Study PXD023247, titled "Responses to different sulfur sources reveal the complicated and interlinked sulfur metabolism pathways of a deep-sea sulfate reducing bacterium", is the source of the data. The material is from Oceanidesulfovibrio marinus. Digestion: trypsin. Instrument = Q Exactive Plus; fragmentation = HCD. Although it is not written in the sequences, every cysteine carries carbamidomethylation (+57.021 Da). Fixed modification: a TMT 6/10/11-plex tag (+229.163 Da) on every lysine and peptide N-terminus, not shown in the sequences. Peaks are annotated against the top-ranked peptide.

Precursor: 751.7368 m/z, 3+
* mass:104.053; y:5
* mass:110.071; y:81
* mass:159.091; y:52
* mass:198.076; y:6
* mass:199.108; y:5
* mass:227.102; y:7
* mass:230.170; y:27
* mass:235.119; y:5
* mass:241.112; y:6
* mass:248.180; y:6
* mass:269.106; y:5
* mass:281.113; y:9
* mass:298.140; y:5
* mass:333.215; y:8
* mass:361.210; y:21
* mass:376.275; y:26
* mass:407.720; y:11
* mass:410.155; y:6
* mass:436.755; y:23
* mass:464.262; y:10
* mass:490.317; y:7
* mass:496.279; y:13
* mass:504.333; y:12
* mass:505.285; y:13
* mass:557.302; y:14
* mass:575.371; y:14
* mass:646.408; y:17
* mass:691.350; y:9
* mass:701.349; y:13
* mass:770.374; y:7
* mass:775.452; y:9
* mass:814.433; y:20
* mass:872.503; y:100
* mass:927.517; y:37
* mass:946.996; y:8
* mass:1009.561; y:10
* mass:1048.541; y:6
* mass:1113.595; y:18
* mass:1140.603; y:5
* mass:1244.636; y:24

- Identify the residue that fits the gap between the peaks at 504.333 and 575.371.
  Delta = 71.038; match: alanine (A) (residue mass 71.037).

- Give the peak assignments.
  - 376.28: y1 +K
- 504.33: y2 +Q
- 575.37: y3 +A
- 646.41: y4 +A
- 775.45: y5 +E
- 872.50: y6 +P
- 436.76: y6^2
- 1009.56: y7 +H
- 505.29: y7^2
- 1140.60: y8 +M
- 947.00: y14^2
- 361.21: b1 +M
- 701.35: b4 +PEN
- 814.43: b5 +I
- 927.52: b6 +L
- 1113.60: b7 +W
- 1244.64: b8 +M
- 691.35: b9^2 +H
- 496.28: y7-H2O^2
- 333.22: a1
- 199.11: int(PE-CO)
- 227.10: int(PE)
- 235.12: int(HP)
- 241.11: int(MH-CO)
- 269.11: int(MH)
- 298.14: int(PEA)
- 104.05: immonium M
- 110.07: immonium H
- 159.09: immonium W
- 230.17: intact tag

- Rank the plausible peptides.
  MPENILWMHPEAAQK
Confidence: 0.99

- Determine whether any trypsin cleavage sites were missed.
  Missed cleavages: none.

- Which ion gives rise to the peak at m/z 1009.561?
  Ion y7 is the peak at m/z 1009.561: the last 7 residues (HPEAAQK), charge 1+.

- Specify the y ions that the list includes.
  y1, y2, y3, y4, y5, y6, y7, y8 and y14.

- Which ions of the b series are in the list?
  b1, b4, b5, b6, b7, b8 and b9.